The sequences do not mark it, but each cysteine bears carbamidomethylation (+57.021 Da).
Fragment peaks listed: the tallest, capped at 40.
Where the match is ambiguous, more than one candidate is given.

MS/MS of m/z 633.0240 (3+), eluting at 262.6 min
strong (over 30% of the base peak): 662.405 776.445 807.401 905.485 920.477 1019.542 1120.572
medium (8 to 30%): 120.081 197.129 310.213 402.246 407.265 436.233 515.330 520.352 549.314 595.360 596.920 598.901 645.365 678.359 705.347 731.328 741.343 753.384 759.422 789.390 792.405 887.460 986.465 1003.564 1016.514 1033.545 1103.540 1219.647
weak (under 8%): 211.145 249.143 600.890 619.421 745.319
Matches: {"SAPVLPLVSQENFLNLR": "secure, 99%"}
Modifications: none
Precursor error: +1.7 ppm
Backbone bonds with an ion: 8 of 16
Protein: Thioredoxin domain protein (BN1205_075635, A0A0F7UZN1)
Residues whose order the peaks leave open: S1-L7, N15-R17
Peak labels: 120.081 Imm-F | 197.129 int(PV) | 211.145 int(LP) | 310.213 int(PVL) | 402.246 y3 | 407.265 int(PVLP) | 515.330 y4 | 520.352 int(PVLPL) | 619.421 int(PVLPLV) | 662.405 y5 | 759.422 y6-NH3 | 776.445 y6 | 905.485 y7 | 1016.514 y8-NH3 | 1033.545 y8 | 1103.540 y9-NH3 | 1120.572 y9 | 1219.647 y10

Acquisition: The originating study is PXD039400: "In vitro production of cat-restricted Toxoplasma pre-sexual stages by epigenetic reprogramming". Organisms in this study: Homo sapiens and Toxoplasma gondii RH. Proteolysis was carried out with trypsin. Mass spectrometer: Q Exactive HF.